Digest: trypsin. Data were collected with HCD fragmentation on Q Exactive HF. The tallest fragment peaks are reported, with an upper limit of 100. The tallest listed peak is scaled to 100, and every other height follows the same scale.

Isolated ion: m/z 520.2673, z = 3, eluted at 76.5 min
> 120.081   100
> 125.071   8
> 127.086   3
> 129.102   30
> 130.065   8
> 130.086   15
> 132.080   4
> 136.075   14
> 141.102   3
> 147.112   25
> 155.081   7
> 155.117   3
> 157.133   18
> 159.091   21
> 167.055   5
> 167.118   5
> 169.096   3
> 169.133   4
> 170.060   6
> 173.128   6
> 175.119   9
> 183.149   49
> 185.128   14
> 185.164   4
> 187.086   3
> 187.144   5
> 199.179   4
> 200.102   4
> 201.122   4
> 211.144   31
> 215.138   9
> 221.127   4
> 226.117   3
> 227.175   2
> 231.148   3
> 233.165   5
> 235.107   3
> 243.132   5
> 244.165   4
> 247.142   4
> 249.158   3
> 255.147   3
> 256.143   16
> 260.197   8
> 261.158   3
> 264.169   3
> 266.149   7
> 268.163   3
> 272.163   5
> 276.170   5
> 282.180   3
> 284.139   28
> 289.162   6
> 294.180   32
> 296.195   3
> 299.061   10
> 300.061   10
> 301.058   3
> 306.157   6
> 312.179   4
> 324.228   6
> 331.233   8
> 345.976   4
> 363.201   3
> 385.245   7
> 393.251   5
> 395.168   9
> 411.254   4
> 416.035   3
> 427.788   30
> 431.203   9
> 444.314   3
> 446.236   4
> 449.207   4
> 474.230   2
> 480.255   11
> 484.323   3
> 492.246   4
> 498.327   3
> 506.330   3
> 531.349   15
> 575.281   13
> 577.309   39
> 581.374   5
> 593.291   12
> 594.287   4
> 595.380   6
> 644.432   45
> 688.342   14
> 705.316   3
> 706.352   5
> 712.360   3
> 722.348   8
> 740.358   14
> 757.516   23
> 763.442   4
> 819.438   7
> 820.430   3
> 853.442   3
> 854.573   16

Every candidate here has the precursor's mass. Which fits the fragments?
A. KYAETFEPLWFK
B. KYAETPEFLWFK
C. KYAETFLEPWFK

Answer: C

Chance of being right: 0.99
Identified fragments: 120.081 imm F; 577.309 y4; 294.180 y2; 129.102 y1-H2O; 147.112 y1; 159.091 imm W; 130.086 y1-NH3; 136.075 imm Y; 740.358 b6; 688.342 y5-H2O; 575.281 b5-H2O; 593.291 b5; 480.255 y3; 431.203 internal PWF; 722.348 b6-H2O; 819.438 y6; 289.162 y4++; 706.352 y5; 276.170 y2-H2O; 492.246 b4; 712.360 a6; 264.169 a2; 853.442 b7; 363.201 b3; 474.230 b4-H2O